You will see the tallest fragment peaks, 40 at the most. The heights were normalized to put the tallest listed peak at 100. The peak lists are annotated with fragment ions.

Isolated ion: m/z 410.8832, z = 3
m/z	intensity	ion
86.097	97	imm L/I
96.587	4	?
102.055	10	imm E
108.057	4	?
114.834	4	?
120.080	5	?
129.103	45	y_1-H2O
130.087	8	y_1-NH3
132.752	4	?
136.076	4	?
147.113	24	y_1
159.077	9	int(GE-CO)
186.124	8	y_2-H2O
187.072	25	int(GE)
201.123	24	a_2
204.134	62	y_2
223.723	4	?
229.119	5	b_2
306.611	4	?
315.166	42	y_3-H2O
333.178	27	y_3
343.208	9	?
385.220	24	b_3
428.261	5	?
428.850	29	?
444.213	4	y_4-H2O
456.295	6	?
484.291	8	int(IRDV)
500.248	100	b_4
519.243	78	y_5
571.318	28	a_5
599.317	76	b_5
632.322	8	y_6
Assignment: DIRDVLGEEGK (prob. 99%)
Mods: none
Elemental formula: C51H87N15O20
Calculated mass: 1229.6252 Da
Error: +2.1 ppm
Bonds covered: 8 of 10
Protein's organism: Sordaria macrospora
Observed mass: 1229.628 Da

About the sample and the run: The sample derives from Sordaria macrospora. Conditions of this sample: genotype: wild type; medium: SWG medium. Digestion: trypsin. The mass spectrometer used was Q Exactive HF, with HCD as the fragmentation method.